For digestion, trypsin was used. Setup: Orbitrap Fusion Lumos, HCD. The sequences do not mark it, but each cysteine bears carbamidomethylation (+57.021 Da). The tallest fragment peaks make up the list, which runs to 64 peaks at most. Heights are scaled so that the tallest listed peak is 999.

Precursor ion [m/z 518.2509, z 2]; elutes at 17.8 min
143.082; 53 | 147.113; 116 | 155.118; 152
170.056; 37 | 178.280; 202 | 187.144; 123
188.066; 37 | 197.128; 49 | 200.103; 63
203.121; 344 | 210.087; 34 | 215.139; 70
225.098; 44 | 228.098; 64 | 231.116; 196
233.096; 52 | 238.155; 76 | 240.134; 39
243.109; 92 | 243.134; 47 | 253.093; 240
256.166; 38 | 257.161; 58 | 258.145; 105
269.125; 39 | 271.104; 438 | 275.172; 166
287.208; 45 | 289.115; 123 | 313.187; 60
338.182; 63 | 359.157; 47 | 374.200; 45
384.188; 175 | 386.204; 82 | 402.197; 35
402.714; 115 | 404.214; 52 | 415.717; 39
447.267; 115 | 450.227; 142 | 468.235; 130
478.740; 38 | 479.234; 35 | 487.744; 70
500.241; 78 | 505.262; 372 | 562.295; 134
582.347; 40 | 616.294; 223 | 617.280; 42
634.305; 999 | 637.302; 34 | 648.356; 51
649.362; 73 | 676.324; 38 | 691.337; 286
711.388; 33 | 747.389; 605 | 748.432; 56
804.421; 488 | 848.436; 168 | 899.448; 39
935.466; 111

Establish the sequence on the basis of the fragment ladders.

Precursor at m/z 518.2509 and 2+, hence neutral mass 1034.487 Da.

From the C-terminus, the y series, with water plus one proton (19.018) as its origin:
y1 147.113: +128.095 = K
y2 275.172: +128.059 = Q
y3 404.214: +129.042 = E
y4 505.262: +101.048 = T
y5 634.305: +129.043 = E
y6 747.389: +113.084 = L/I
y7 848.436: +101.047 = T
y8 935.466: +87.030 = S
From: last y ion; to: whole peptide (MH+); difference: 100.03 = G with the terminal +43.01

b series, read from the N-terminus, beginning at a proton (1.007):
b? 188.066: +187.059 = a gap (residues unknown)
b? 289.115: +101.049 = T
b? 402.197: +113.082 = L/I

matched_peptide = (+43.01)-GSTIETEQK; calculated_mass = 1034.488 Da. Caveat: nothing in these steps tells L from I.

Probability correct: 0.90
Ions assigned:
- y5, 634.31
- y6, 747.39
- b3-H2O, 271.10
- y4, 505.26
- y5-H2O, 616.29
- b4-H2O, 384.19
- y7, 848.44
- y2, 275.17
- y8²⁺, 468.24
- b3, 289.12
- int(TI-CO), 187.14
- y1, 147.11
- y8, 935.47
- y2-NH3, 258.15
- y3-H2O, 386.20
- int(TI), 215.14
- y2-H2O, 257.16
- y3, 404.21
- int(TI-H2O), 197.13
- int(IE), 243.13
- int(TEQ), 359.16
- y6²⁺, 374.20
- y5-NH3, 617.28
- y7-H2O²⁺, 415.72
- b2, 188.07
- b2-H2O, 170.06
- b4, 402.20